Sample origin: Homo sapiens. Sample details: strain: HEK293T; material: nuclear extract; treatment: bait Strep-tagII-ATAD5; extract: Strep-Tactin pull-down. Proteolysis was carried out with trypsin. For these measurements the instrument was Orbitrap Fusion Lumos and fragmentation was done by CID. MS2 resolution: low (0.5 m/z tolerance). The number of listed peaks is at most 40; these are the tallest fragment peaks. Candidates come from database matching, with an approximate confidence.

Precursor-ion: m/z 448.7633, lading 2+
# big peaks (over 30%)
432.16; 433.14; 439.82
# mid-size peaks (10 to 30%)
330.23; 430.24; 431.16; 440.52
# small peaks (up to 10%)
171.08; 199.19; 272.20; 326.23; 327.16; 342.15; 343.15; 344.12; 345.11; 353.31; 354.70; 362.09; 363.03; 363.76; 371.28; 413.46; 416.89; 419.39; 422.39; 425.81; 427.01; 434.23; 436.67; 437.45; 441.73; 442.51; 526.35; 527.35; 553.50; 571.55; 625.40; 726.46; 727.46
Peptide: [+42.0106]-LIGTPTPR, very likely, 90%
Mods: acetylation on the N-terminus | Molecular formula: C40H69N11O12 | Theoretical neutral mass: 895.5127 Da | Precursor mass error: -0.7 ppm | Intensity explained: 22% | Backbone bonds with an ion: 3 of 7 | Source protein: Isoform 2 of Proteasome subunit beta type-8 (PSMB8, P28062-2) | Precursor neutral mass: 895.512 Da | Order not shown by the fragments: I2-G3, T4-T6, P7-R8
Matched peaks: 439.82 parent-H2O^2+, 326.23 b3, 371.28 y7^2+, 625.40 b6, 272.20 y2